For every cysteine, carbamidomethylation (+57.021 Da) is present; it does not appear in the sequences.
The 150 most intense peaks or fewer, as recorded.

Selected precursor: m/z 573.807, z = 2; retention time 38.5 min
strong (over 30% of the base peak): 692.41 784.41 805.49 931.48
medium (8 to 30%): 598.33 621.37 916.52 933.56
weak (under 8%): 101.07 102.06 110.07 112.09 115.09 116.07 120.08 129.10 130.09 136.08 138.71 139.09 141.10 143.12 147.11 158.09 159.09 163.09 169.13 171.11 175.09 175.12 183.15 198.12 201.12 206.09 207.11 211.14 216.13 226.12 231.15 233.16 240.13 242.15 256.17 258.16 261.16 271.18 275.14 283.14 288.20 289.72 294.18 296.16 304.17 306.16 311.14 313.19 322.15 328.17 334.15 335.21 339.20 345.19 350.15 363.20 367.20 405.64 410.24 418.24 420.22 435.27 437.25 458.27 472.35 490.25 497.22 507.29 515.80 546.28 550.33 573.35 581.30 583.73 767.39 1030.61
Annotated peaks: imm(R-NH3) at 112.09, imm(F) at 120.08, imm(Y) at 136.08, y1-NH3 at 158.09, imm(W) at 159.09, y1 at 175.12, b2-H2O at 198.12, b2 at 216.13, int FL-CO at 233.16, int FL at 261.16, y2-NH3 at 271.18, int YF-CO at 283.14, y2 at 288.20, int FW-CO at 306.16, int YF at 311.14, int WY-CO at 322.15, int FW at 334.15, b3-H2O at 345.19, int WY at 350.15, b3 at 363.20, y3-NH3 at 418.24, y3 at 435.27, int FWY at 497.22, y4-NH3 at 581.30, y4 at 598.33, y5-NH3 at 767.39, y5 at 784.41, y6 at 931.48
ID: SKFWYFLR (99%)
Mods: none; Theoretical neutral mass: 1145.6022 Da; Backbone bonds with an ion: 6 of 7; Neutral mass: 1145.599 Da
Probably co-isolated: LPQLAAIVYR/2 at m/z 572.35, with b2 at 211.14, b3 at 339.20, y3 at 437.25, y4 at 550.33, y5 at 621.37, y6 at 692.41, y7 at 805.49, y9 at 1030.61

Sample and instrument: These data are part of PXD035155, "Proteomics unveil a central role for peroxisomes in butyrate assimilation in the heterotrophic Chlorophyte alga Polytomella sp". The sample is from Polytomella sp. SAG 198.80. The sample: strain: SAG 198.80; material: cells; medium: HBP medium with butyrate (1 gC/L); time: exponential growth phase. The proteins were cleaved with trypsin. Spectrometer: Q Exactive HF.